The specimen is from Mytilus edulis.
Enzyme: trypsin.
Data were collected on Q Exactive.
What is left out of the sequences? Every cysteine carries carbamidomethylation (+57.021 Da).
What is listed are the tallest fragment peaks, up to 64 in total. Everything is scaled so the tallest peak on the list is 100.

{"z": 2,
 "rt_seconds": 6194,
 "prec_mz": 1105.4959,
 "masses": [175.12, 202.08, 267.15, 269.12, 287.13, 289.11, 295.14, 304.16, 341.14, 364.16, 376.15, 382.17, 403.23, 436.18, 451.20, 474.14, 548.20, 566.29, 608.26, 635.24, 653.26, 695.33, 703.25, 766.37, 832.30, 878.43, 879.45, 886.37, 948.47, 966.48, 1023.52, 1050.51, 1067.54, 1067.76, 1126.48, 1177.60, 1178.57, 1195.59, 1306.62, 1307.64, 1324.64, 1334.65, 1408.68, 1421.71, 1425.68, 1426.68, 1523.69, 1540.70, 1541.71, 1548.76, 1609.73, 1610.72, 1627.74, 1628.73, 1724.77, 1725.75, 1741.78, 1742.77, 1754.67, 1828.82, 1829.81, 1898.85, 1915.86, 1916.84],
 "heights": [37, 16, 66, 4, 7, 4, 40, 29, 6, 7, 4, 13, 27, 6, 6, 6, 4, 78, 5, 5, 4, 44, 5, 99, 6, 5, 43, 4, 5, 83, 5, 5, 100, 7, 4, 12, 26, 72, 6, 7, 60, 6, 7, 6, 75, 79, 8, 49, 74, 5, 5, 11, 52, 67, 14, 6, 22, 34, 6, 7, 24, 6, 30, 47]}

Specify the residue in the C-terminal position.
Arginine, i.e. R.

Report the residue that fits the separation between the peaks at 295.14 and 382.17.
The step is 87.03; serine (S) has residue mass 87.03 and matches it.

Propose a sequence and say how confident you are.
FFSSNSDTEQTSLAEYVER
Chance of being right: 99%

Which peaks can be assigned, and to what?
175.12 is y1+, 202.08 is internal SN, 267.15 is a2+, 287.13 is y2-NH3+, 289.11 is internal SSN, 295.14 is b2+, 304.16 is y2+, 364.16 is b3-H2O+, 376.15 is internal SSNS, 382.17 is b3+, 403.23 is y3+, 436.18 is internal FSSN, 451.20 is b4-H2O+, 566.29 is y4+, 653.26 is b6-NH3+, 695.33 is y5+, 766.37 is y6+, 879.45 is y7+, 886.37 is b8+, 948.47 is y8-H2O+, 966.48 is y8+, 1050.51 is y9-NH3+, 1067.54 is y9+, 1177.60 is y10-H2O+, 1178.57 is y10-NH3+, 1195.59 is y10+, 1306.62 is y11-H2O+, 1324.64 is y11+, 1408.68 is y12-NH3+, 1425.68 is y12+, 1426.68 is y12+ isotope, 1523.69 is y13-NH3+, 1540.70 is y13+, 1541.71 is y13+ isotope, 1609.73 is y14-H2O+, 1610.72 is y14-NH3+, 1627.74 is y14+, 1724.77 is y15-NH3+, 1741.78 is y15+, 1742.77 is y15+ isotope, 1828.82 is y16+, 1898.85 is y17-NH3+, 1915.86 is y17+

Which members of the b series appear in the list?
b2, b3 and b8.

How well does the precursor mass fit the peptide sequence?
The m/z should be 1105.4978 in theory, so the error is -1.8 ppm.